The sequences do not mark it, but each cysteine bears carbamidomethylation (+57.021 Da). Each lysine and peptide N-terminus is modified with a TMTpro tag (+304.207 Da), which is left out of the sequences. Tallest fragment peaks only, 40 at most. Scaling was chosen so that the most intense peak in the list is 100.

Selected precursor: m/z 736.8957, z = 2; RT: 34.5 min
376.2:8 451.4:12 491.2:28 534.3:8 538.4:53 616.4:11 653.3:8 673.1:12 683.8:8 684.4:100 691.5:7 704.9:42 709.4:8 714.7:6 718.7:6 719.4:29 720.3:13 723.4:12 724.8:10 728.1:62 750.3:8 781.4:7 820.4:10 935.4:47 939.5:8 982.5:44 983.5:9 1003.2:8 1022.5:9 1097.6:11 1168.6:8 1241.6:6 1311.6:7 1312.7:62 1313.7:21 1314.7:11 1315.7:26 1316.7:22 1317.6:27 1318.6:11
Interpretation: ADSNQDSK, 0.99
Modifications: only the fixed ones; Formula: C48[13C]14H103N13[15N]4O23; Monoisotopic mass: 1471.7764 Da; Precursor mass error: +0.3 ppm; Cleavages seen: 6 of 7; Protein's organism: Homo sapiens; Measured neutral mass: 1471.777 Da
Peak annotations: 376.2 (b1), 451.4 (y1), 491.2 (b2), 538.4 (y2), 653.3 (y3), 728.1 (p-H2O^2+), 781.4 (y4), 820.4 (b5), 935.4 (b6), 982.5 (y6), 983.5 (y6 13C), 1022.5 (b7), 1097.6 (y7)

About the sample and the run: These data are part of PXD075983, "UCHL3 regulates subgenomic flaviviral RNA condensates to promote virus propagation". This sample is of Homo sapiens origin. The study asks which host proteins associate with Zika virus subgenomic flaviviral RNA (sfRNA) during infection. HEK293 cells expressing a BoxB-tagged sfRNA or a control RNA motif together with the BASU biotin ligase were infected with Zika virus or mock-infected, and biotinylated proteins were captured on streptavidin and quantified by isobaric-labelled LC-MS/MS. Sample conditions: strain: HEK293; material: streptavidin pulldown of cell lysate; extract: biotinylated proteins (BASU proximity labelling, streptavidin enrichment); mixed conditions: ZIKV sfRNA-BoxB or control RNA motif, Zika virus or mock infection. Protease for the digest: trypsin. The spectra come from Q Exactive HF, and fragmentation was by CID. MS2 resolution: low (0.5 m/z tolerance).